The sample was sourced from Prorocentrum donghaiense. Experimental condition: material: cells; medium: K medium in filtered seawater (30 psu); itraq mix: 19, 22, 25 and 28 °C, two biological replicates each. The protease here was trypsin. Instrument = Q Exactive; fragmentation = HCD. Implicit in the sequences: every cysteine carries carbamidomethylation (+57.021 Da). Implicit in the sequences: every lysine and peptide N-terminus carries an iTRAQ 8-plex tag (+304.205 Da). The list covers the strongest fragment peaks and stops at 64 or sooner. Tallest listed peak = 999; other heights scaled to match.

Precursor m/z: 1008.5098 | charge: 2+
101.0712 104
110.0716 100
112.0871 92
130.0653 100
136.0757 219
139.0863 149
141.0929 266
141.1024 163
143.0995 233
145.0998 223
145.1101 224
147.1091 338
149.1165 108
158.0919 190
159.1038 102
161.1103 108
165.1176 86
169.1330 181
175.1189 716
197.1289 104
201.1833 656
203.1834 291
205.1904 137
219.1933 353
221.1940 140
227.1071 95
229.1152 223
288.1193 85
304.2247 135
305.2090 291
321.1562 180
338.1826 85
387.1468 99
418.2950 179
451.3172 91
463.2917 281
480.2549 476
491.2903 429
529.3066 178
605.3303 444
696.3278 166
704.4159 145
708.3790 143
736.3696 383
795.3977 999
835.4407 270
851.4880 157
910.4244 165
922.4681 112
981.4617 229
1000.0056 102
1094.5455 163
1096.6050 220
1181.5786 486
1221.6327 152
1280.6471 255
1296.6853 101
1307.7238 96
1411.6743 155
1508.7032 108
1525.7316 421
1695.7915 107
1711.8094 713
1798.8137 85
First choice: WNMVSLADVSEAAYR (prob. 99%)
Modifications: only the fixed ones
Mass error: -1.9 ppm
Explained intensity: 51%
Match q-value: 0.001
Precursor neutral mass: 2015.005 Da
Order taken from the database: S10-E11
Marked peaks: y7 at 795.3977; y1 at 175.1189; y11 at 1181.5786; y4 at 480.2549; b2 at 605.3303; b1 at 491.2903; y14 at 1525.7316; b3 at 736.3696; a1 at 463.2917; b4 at 835.4407; y12 at 1280.6471; y9 at 981.4617; imm(Y) at 136.0757; y1-NH3 at 158.0919; y2-NH3 at 321.1562; y6 at 696.3278; y8 at 910.4244; y10 at 1094.5455; y13 at 1411.6743; b8 at 1221.6327; a3 at 708.3790; b5 at 922.4681; y14-NH3 at 1508.7032; p-NH3++ at 1000.0056; imm(R-NH3) at 112.0871; y2 at 338.1826; internal SEA at 288.1193